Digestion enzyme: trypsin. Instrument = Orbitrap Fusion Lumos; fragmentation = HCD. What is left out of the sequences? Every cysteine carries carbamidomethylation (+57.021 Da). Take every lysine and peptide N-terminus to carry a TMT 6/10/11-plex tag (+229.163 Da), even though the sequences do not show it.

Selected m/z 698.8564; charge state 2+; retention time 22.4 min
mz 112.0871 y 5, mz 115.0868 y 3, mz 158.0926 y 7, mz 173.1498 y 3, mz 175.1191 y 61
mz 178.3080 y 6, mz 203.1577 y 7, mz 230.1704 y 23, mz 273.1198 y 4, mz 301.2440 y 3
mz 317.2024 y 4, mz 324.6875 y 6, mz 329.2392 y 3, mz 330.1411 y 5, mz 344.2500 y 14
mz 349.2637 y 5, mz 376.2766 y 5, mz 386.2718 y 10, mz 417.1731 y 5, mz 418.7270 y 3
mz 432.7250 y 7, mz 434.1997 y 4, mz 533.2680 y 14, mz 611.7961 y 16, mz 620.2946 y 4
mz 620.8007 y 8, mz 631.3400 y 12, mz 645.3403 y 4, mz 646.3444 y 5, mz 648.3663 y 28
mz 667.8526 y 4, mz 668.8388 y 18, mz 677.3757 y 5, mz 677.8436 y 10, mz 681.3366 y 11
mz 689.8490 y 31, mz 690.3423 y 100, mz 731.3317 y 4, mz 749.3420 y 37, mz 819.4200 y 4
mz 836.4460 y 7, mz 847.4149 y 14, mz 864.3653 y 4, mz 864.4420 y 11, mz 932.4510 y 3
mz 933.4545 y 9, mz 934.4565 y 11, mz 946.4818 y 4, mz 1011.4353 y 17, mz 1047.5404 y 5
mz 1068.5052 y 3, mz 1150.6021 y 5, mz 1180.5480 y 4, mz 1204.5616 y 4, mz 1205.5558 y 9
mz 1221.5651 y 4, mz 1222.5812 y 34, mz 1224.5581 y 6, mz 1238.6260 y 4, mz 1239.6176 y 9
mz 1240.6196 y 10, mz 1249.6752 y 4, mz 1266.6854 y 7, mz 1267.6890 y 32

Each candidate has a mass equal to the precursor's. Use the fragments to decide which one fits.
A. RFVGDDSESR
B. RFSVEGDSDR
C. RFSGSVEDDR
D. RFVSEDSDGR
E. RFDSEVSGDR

E, sequence RFDSEVSGDR. Count the b and y ions that match: 6 for A, 6 for B, 6 for C, 7 for D and 12 for E.

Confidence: confident
Explained peaks:
precursor-NH3++ 690.3423
y1 175.1191
y7 749.3420
b9 1222.5812
precursor-H2O++ 689.8490
b3 648.3663
intact tag 230.1704
y9 1011.4353
b9++ 611.7961
b5-NH3 847.4149
y5 533.2680
b3-NH3 631.3400
b5 864.4420
b1 386.2718
b9-NH3 1205.5558
a5 836.4460
y1-NH3 158.0926
b5++ 432.7250
y4-NH3 417.1731
y3-NH3 330.1411
R-NH3 immonium 112.0871
y8 864.3653
y4 434.1997
b6-NH3 946.4818
y2-NH3 273.1198
y7-H2O 731.3317